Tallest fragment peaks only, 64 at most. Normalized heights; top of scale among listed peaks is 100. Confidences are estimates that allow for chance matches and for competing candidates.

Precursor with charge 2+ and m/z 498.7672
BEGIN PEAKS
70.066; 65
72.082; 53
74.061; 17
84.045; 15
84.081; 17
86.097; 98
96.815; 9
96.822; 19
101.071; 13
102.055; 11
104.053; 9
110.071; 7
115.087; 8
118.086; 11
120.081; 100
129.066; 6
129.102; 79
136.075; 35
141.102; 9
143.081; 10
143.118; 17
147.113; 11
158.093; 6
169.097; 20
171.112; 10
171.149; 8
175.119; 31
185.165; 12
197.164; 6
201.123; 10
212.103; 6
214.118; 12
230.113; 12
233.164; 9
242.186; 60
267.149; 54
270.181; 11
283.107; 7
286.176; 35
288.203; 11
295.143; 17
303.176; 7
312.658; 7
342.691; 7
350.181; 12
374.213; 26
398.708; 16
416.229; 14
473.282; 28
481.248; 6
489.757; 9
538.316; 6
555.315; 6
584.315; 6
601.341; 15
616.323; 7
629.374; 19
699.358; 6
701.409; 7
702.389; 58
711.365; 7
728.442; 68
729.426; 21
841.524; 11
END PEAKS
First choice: FFTQVAAGR
Chance of being right: 0.99
PTMs: none
Elemental formula: C46H69N13O12
Matched intensity: 36%
Bonds covered: 6 of 8
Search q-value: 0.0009
Observed mass: 995.520 Da
Residues the ladder does not order: A7-G8
Fragment matches:
BEGIN PEAKS
70.066; 65 = none
72.082; 53 = Imm-V
74.061; 17 = Imm-T
84.045; 15 = Imm-Q-NH3
84.081; 17 = none
86.097; 98 = none
96.815; 9 = none
96.822; 19 = none
101.071; 13 = Imm-Q
102.055; 11 = none
104.053; 9 = none
110.071; 7 = none
115.087; 8 = none
118.086; 11 = none
120.081; 100 = Imm-F
129.066; 6 = none
129.102; 79 = none
136.075; 35 = none
141.102; 9 = none
143.081; 10 = none
143.118; 17 = none
147.113; 11 = none
158.093; 6 = y1-NH3+
169.097; 20 = none
171.112; 10 = none
171.149; 8 = none
175.119; 31 = y1+
185.165; 12 = none
197.164; 6 = none
201.123; 10 = none
212.103; 6 = none
214.118; 12 = none
230.113; 12 = none
233.164; 9 = none
242.186; 60 = none
267.149; 54 = a2+
270.181; 11 = none
283.107; 7 = none
286.176; 35 = none
288.203; 11 = none
295.143; 17 = b2+
303.176; 7 = y3+
312.658; 7 = none
342.691; 7 = y7-H2O++
350.181; 12 = none
374.213; 26 = y4+
398.708; 16 = none
416.229; 14 = y8-H2O++
473.282; 28 = y5+
481.248; 6 = none
489.757; 9 = precursor-H2O++
538.316; 6 = none
555.315; 6 = none
584.315; 6 = y6-NH3+
601.341; 15 = y6+
616.323; 7 = none
629.374; 19 = none
699.358; 6 = none
701.409; 7 = none
702.389; 58 = y7+
711.365; 7 = none
728.442; 68 = none
729.426; 21 = none
841.524; 11 = none
END PEAKS

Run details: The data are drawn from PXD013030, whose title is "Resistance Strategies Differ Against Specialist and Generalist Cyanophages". Conditions of this sample: organism: Synechococcus; treatment: cyanophage infection. Proteolysis was carried out with trypsin. Instrument and fragmentation method: Q Exactive, HCD.